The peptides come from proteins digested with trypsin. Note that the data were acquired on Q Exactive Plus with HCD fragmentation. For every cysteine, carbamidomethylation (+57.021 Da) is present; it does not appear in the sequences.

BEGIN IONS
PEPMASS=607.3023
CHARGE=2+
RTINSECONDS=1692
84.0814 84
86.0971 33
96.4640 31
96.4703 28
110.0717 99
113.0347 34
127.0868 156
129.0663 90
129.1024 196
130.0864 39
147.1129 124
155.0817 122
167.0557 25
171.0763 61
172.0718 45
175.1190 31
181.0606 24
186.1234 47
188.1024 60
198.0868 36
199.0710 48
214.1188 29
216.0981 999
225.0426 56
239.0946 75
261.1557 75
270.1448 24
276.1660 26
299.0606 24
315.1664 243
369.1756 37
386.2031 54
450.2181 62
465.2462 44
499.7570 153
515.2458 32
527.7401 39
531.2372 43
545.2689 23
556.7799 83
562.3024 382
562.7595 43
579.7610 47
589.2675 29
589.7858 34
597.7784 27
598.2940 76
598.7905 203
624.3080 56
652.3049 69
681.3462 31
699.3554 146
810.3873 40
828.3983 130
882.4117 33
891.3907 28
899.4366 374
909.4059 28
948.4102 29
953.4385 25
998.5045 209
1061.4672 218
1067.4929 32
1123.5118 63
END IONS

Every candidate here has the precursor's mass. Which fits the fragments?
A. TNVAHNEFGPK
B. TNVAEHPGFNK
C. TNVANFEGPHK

B (TNVAEHPGFNK). The b and y ion matches total 11 for A, 18 for B and 11 for C.

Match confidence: 99%
Peaks accounted for:
84.0814  K-NH3 immonium
110.0717  H immonium
127.0868  int PG-CO
129.1024  y1-H2O
130.0864  y1-NH3
147.1129  y1
155.0817  int PG
186.1234  int NV-CO
188.1024  a2
198.0868  b2-H2O
199.0710  b2-NH3
214.1188  int NV
216.0981  b2
261.1557  y2
315.1664  b3
369.1756  b4-NH3
386.2031  b4
450.2181  y8^2
465.2462  y4
499.7570  y9^2
515.2458  b5
545.2689  y5-NH3
556.7799  y10^2
562.3024  y5
598.2940  p-H2O^2
598.7905  p-NH3^2
624.3080  a6
652.3049  b6
699.3554  y6
810.3873  y7-H2O
828.3983  y7
882.4117  y8-NH3
899.4366  y8
953.4385  b9
998.5045  y9
1067.4929  b10